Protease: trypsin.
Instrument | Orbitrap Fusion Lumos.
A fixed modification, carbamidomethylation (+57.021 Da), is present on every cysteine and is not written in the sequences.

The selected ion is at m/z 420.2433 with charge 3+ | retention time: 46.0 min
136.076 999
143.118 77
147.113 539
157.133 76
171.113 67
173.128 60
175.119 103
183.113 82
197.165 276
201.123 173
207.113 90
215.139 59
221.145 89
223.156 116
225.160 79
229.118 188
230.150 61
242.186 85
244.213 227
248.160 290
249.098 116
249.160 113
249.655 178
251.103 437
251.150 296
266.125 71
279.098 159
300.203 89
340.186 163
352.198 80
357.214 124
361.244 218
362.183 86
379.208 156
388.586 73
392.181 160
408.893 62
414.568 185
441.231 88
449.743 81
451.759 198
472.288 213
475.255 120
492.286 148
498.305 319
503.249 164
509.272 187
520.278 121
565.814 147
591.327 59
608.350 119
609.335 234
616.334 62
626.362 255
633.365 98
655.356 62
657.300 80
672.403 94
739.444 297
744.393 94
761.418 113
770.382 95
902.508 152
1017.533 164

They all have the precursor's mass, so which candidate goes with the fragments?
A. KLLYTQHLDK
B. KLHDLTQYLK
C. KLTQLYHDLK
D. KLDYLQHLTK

Answer D: KLDYLQHLTK. Count of matched b and y ions: 5 for A, 5 for B, 5 for C and 18 for D.

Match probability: 0.99
Peak identities: 136.076 [imm Y], 147.113 [y1], 201.123 [int. LD-CO], 215.139 [int. LT], 223.156 [int. HL-CO], 225.160 [b2-NH3], 229.118 [int. LD], 230.150 [y2-H2O], 242.186 [b2], 248.160 [y2], 249.655 [y4^2+], 251.103 [int. DY-CO], 251.150 [int. HL], 266.125 [int. QH], 279.098 [int. DY], 340.186 [b3-NH3], 352.198 [int. HLT], 357.214 [b3], 361.244 [y3], 379.208 [int. LQH], 392.181 [int. LDY], 414.568 [precursor-NH3^3+], 441.231 [b7-NH3^2+], 449.743 [b7^2+], 451.759 [y7^2+], 498.305 [y4], 503.249 [b4-NH3], 509.272 [y8^2+], 520.278 [b4], 565.814 [y9^2+], 608.350 [y5-H2O], 609.335 [y5-NH3], 616.334 [b5-NH3], 626.362 [y5], 633.365 [b5], 739.444 [y6], 744.393 [b6-NH3], 761.418 [b6], 902.508 [y7], 1017.533 [y8]